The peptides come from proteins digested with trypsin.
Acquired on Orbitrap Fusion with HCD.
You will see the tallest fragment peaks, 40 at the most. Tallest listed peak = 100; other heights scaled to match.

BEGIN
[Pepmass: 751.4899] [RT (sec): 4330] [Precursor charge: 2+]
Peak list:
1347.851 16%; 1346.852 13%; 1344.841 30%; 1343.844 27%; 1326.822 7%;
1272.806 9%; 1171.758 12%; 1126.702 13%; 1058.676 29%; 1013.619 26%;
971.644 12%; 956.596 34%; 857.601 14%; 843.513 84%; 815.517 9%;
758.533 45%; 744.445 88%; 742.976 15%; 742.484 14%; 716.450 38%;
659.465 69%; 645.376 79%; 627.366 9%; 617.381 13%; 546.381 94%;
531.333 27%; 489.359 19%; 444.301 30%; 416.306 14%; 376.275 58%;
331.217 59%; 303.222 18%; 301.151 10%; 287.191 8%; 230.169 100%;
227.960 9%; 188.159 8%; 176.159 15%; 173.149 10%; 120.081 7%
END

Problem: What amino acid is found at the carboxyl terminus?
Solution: It is lysine (K).

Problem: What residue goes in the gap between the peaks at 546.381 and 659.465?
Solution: A residue mass of 113.084, that of leucine or isoleucine (L/I), matches the observed gap of 113.084.

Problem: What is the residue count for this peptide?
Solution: 10 residues.

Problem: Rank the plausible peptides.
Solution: [TMT6plex]-TISNVVIGLK[TMT6plex] (0.99)

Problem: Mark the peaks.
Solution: cleaved tag = 230.169, internal-SNV = 301.151, a1 = 303.222, b1 = 331.217, y1 = 376.275, a2 = 416.306, b2 = 444.301, y2 = 489.359, b3 = 531.333, y3 = 546.381, a4 = 617.381, b4-H2O = 627.366, b4 = 645.376, y4 = 659.465, a5 = 716.450, precursor-H2O(2+) = 742.484, precursor-NH3(2+) = 742.976, b5 = 744.445, y5 = 758.533, a6 = 815.517, b6 = 843.513, y6 = 857.601, b7 = 956.596, y7 = 971.644, b8 = 1013.619, y8 = 1058.676, b9 = 1126.702, y9 = 1171.758

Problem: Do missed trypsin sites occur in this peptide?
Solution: Missed cleavages: none.